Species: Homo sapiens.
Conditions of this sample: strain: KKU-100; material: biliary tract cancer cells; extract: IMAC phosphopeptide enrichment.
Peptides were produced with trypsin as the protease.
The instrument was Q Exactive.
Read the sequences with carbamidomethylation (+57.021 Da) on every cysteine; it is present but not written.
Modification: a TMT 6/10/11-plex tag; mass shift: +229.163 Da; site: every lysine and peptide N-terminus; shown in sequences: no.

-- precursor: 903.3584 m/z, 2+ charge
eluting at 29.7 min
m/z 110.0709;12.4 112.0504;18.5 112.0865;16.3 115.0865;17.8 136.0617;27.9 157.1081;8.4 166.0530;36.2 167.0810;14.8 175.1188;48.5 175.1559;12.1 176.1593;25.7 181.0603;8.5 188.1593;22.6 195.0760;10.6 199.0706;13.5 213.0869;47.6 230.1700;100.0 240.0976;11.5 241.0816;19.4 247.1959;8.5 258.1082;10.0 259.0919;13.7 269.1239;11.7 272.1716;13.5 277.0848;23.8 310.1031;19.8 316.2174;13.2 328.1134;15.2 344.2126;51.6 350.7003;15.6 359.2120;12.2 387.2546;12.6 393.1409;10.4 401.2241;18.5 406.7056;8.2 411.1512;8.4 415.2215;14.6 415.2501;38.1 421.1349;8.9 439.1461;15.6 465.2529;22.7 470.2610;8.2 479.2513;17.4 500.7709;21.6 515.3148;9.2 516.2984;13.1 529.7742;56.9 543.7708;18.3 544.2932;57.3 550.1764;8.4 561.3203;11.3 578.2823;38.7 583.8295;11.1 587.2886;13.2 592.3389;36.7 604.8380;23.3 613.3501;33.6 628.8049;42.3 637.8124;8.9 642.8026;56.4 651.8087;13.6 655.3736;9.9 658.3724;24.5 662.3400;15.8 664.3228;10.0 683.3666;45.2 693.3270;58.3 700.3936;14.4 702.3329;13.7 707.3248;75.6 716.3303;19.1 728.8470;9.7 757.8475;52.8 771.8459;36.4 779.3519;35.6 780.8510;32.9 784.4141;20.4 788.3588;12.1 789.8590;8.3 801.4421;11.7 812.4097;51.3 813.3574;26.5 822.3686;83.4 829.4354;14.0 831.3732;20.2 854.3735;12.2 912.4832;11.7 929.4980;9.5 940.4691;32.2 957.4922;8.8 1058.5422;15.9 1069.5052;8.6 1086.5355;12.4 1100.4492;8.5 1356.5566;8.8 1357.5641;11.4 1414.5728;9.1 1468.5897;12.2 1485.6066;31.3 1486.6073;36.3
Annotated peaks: 166.05 [y1 +M(ox)], 344.21 [b1 +N], 415.25 [b2 +A], 544.29 [b3 +E], 700.39 [b4 +R], 829.44 [b5 +E], 957.49 [b6 +Q], 479.25 [b6++], 1086.54 [b7 +E], 543.77 [b7++], 277.08 [y2-H2O], 683.37 [b4-NH3], 812.41 [b5-NH3], 940.47 [b6-NH3], 1069.51 [b7-NH3], 578.28 [b8-H3PO4++], 642.80 [b9-H3PO4++], 707.32 [b10-H3PO4++], 771.85 [b11-H3PO4++], 316.22 [a1], 387.25 [a2], 516.30 [a3], 801.44 [a5], 929.50 [a6], 1058.54 [a7], 854.37 [precursor-H3PO4++], 112.09 [immonium R-NH3], 230.17 [tag ion]
Possible peptides:
  NAEREQES(ph)EEEM(ox)	secure
PTMs: phosphorylation on S8 and oxidation on M12; Share of listed intensity explained: 37%; Backbone bonds with an ion: 8 of 11; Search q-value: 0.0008; Observed mass: 1804.702 Da; Residues whose order the peaks leave open: S8-E11